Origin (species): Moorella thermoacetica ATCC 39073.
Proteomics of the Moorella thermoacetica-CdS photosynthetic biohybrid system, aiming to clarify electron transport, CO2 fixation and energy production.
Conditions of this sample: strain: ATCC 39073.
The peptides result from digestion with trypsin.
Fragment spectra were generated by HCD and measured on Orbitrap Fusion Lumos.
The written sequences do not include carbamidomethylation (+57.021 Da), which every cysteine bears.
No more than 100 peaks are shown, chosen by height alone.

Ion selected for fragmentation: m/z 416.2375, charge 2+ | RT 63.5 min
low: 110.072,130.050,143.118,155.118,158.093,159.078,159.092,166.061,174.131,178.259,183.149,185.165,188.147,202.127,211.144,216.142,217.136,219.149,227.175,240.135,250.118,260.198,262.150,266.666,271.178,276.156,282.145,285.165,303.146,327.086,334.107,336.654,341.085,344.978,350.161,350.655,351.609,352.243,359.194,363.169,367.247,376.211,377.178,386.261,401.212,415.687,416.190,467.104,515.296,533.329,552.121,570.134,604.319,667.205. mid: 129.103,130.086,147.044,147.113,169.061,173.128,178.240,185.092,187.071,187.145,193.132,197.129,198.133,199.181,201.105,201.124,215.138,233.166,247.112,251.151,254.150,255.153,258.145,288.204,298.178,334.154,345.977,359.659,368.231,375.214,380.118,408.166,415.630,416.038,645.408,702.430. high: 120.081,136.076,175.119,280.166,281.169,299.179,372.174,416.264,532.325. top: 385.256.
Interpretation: EGLFPLR
Certainty: 0.90
Modified residues: none; Theoretical neutral mass: 830.4650 Da; Precursor mass error: -5.5 ppm; Bonds covered: 6 of 6; Neutral mass: 830.460 Da; Order not fixed by the main ion series: none
Marked peaks: F immonium 120.08, y1-NH3 158.09, a2 159.08, b2-H2O 169.06, y1 175.12, b2 187.07, y4²⁺ 266.67, y2-NH3 271.18, b3-H2O 282.15, y2 288.20, y3-H2O 367.25, y3-NH3 368.23, y3 385.26, y3 iso1 386.26, y4-NH3 515.30, y4 532.33, y4 iso1 533.33, y5 645.41, y6 702.43